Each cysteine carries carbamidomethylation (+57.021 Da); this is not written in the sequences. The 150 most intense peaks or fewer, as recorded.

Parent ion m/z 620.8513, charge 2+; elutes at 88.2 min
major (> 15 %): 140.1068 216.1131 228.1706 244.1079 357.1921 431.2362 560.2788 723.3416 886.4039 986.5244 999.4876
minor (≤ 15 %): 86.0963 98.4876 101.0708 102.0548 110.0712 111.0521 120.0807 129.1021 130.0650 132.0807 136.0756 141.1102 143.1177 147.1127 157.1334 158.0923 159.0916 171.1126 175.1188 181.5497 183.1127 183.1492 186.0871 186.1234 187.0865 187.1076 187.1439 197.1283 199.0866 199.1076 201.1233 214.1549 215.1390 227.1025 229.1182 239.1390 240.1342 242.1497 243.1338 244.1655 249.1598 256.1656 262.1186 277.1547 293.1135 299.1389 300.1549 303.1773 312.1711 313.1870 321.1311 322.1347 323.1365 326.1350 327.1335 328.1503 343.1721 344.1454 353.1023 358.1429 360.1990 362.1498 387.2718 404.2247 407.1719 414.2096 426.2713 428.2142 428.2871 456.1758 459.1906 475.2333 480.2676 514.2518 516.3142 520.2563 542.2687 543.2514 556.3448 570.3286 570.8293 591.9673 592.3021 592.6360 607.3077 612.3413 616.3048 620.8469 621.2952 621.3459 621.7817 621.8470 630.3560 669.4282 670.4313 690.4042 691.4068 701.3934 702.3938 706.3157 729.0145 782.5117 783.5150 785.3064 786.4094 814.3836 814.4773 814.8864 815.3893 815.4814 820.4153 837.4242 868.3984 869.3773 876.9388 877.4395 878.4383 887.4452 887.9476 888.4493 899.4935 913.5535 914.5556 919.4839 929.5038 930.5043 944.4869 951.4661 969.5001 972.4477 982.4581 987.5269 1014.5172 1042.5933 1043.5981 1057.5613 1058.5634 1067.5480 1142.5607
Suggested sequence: TPEMIIQK[+56.0262]PK
Reliability: uncertain, 40%
Lower-ranked matches: something else - uncertain, 60%
Measured neutral mass: 1239.688 Da
Fragment matches:
- 147.1127: y1
- 244.1655: y2
- 428.2871: y3
- 556.3448: y4
- 669.4282: y5
- 782.5117: y6
- 913.5535: y7
- 1042.5933: y8
- 570.3286: y9 2+
- 199.1076: b2
- 328.1503: b3
- 459.1906: b4
- 129.1021: y1-H2O
- 171.1126: a2
- 300.1549: a3
- 612.3413: p-NH3 2+
- 86.0963: immonium L/I
- 101.0708: immonium Q
- 102.0548: immonium E
- 570.8293: y9 2+ M+1
- 670.4313: y5 M+1
- 783.5150: y6 M+1
- 914.5556: y7 M+1
- 1043.5981: y8 M+1

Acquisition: Organisms in this study: Escherichia coli and Homo sapiens. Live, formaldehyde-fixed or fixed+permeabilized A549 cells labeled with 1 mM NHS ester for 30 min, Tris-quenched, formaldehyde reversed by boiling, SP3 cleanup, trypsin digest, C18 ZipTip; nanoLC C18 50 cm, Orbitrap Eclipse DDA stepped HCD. Recorded for this sample: strain: A549; material: cells; treatment: 4% formaldehyde fixation; dose: 1 mM labeling reagent; time: 30 min labeling; medium: Ham's F-12K with 10% FBS. Digestion of the proteins employed trypsin. How were the spectra acquired? On Orbitrap Eclipse, using HCD.